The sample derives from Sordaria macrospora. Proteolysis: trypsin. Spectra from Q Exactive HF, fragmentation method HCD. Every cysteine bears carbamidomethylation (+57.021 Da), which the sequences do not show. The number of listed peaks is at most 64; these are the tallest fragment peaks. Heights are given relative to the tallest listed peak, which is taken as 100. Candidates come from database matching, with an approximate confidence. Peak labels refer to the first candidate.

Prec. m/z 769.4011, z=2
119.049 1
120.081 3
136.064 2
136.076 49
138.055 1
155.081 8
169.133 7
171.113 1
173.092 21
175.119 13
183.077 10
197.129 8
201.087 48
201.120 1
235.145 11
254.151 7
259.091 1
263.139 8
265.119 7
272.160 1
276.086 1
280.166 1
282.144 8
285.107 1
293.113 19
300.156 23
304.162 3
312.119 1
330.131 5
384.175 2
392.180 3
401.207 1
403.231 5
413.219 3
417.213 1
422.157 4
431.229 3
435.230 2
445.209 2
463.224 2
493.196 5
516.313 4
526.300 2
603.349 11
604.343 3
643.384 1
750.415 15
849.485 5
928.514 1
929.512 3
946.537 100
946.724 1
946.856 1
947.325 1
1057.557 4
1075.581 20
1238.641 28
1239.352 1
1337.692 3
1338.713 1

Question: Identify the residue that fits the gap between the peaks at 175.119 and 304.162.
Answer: Delta = 129.043; match: glutamate (E) (residue mass 129.043).

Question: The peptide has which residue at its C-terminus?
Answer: Arginine, written R.

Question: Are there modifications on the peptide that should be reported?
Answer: No modification to report.

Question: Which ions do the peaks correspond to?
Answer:
- y1, 175.119
- y2, 304.162
- y3, 403.231
- y4, 516.313
- y5, 603.349
- y6, 750.415
- y7, 849.485
- y8, 946.537
- y9, 1075.581
- y10, 1238.641
- b2, 201.087
- b3, 300.156
- b4, 463.224
- y8-NH3, 929.512
- b2-H2O, 183.077
- b3-H2O, 282.144
- b4-H2O, 445.209
- a2, 173.092
- a3, 272.160
- PV-CO internal, 169.133
- AV internal, 171.113
- PV internal, 197.129
- VY-CO internal, 235.145
- VY internal, 263.139
- YE-CO internal, 265.119
- YE internal, 293.113
- VYE internal, 392.180
- PVFS internal, 431.229
- PVFSIV internal, 643.384
- imm(F), 120.081
- imm(Y), 136.076

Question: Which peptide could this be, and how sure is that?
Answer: EAVYEPVFSIVER (prob. 99%)